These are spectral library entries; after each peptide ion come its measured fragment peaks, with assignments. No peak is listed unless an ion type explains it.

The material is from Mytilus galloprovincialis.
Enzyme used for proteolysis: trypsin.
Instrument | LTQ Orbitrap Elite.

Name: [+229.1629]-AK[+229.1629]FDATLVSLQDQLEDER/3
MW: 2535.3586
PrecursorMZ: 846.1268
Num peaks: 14
101.070 13 imm Q
175.119 26 y1
230.170 47 whole tag
304.161 100 y2
548.230 12 y4
789.372 53 y6
904.398 44 y7
920.557 13 b4
1032.453 20 y8
1145.541 35 y9
1304.783 16 b8
1331.642 97 y11
1444.723 29 y12
1616.808 46 y14
Estimated probability: 99%

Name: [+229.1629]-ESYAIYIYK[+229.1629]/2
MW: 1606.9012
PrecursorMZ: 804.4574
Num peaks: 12
136.076 15 imm Y
230.170 100 whole tag
359.213 22 b1
376.275 25 y1
539.339 26 y2
581.311 24 a3
609.310 33 b3
652.351 21 a4
680.345 63 b4
793.433 72 b5
815.489 53 y4
956.492 36 b6
Estimated probability: 99%

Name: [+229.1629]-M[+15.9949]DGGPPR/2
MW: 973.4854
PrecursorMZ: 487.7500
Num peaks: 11
158.092 5 y1-NH3
175.119 17 y1
230.170 38 whole tag
255.145 11 y2-NH3
352.198 20 y3-NH3
428.234 18 b2-CH4SO
483.268 62 y5
485.256 6 b3-CH4SO
542.277 100 b4-CH4SO
598.296 24 y6
606.276 26 b4
Estimated probability: 99%